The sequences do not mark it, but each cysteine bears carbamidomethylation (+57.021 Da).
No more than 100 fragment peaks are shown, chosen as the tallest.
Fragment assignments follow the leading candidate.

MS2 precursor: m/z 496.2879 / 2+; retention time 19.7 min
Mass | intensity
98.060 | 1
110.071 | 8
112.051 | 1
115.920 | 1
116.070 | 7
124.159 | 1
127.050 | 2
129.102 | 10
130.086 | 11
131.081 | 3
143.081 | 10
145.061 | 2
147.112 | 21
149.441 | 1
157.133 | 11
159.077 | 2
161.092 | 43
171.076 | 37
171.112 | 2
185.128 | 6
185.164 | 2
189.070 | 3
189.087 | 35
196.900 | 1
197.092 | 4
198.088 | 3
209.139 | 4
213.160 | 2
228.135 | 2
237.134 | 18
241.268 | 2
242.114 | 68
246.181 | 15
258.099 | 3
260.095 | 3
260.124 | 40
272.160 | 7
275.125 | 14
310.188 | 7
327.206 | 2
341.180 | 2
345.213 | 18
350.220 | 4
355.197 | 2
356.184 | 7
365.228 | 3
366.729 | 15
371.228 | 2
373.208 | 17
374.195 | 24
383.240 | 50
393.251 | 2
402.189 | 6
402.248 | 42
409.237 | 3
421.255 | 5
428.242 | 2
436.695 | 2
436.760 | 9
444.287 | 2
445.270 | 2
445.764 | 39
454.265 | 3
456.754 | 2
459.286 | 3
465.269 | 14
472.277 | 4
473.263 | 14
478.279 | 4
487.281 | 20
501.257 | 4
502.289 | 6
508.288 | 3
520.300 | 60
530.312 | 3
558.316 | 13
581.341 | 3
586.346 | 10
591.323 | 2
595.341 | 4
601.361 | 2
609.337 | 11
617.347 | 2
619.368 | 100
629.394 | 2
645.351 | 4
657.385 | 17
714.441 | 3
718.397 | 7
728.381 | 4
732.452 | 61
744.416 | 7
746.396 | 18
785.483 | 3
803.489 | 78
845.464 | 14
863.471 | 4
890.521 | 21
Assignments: 110.071 is imm. H, 129.102 is y1-H2O, 130.086 is y1-NH3, 131.081 is int(SA-CO), 147.112 is y1, 157.133 is int(AI-CO), 159.077 is int(SA), 161.092 is a2, 171.076 is b2-H2O, 185.128 is int(AI), 185.164 is int(IV-CO), 189.087 is b2, 209.139 is int(VH-CO), 213.160 is int(IV), 237.134 is int(VH), 242.114 is b3-H2O, 246.181 is y2, 260.124 is b3, 272.160 is int(SAI), 275.125 is int(HH), 310.188 is y5++, 345.213 is a4, 350.220 is int(IVH), 355.197 is b4-H2O, 365.228 is y3-H2O, 366.729 is y6++, 371.228 is int(SAIV), 373.208 is b4, 374.195 is int(VHH), 383.240 is y3, 402.248 is y7++, 421.255 is int(AIVH), 436.760 is y8-H2O++, 445.764 is y8++, 454.265 is b5-H2O, 472.277 is b5, 473.263 is int(VHHV), 487.281 is parent-H2O++, 502.289 is y4-H2O, 520.300 is y4, 581.341 is a6, 591.323 is b6-H2O, 609.337 is b6, 619.368 is y5, 718.397 is a7, 728.381 is b7-H2O, 732.452 is y6, 746.396 is b7, 803.489 is y7, 845.464 is b8, 890.521 is y8
Best match: TSAIVHHVK (99%)
Calculated mass: 990.5611 Da | Precursor mass error: +0.2 ppm | Matched intensity: 85% | Bonds covered: 8 of 8 | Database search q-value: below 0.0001 | Protein match: NADH-quinone oxidoreductase subunit M (nuoM, A0A0D8FWL1) | Location: 480-488 | Protein's organism: Ferrimicrobium acidiphilum | Observed mass: 990.561 Da | Peptide ends: one end was not made by the enzyme

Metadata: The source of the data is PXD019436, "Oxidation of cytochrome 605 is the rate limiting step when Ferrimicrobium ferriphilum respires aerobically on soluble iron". Sample from Ferrimicrobium acidiphilum DSM 19497. Conditions of this sample: strain: DSM 19497; material: cells. enzyme=trypsin. Fragment spectra were generated by HCD and measured on Orbitrap Fusion.